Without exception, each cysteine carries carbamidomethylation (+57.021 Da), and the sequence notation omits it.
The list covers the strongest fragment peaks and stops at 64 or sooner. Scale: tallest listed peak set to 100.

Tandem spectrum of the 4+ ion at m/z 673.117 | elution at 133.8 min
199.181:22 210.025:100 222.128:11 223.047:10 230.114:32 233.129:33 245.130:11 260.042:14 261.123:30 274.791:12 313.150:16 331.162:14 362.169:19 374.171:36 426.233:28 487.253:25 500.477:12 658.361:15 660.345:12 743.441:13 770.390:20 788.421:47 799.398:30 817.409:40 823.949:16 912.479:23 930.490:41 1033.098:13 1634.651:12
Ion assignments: 230.114 = b2, 233.129 = int PY-CO, 245.130 = int PF, 261.123 = int PY, 313.150 = b3-H2O, 331.162 = b3, 362.169 = int PYT, 374.171 = int PFE, 426.233 = b4-H2O, 487.253 = int LPFE, 658.361 = y11++, 788.421 = y13++, 799.398 = b7-H2O, 817.409 = b7, 912.479 = b8-H2O, 930.490 = b8
Assignment: TQTLPFELLAPYTPMDEGRLLRK (strong, 90%)
Modified residues: none; Matched intensity: 62%; Cleavages seen: 6 of 22; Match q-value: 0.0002; Source protein: Uncharacterized protein (LtaPh_2206691, A0A640KGV0); Species: Leishmania tarentolae; Measured neutral mass: 2688.439 Da

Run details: The study covers Leishmania tarentolae and Trypanosoma cruzi cruzi. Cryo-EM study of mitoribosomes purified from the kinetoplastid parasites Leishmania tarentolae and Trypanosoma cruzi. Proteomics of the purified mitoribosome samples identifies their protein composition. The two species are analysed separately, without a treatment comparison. Cleaved with trypsin. MS instrument: Q Exactive.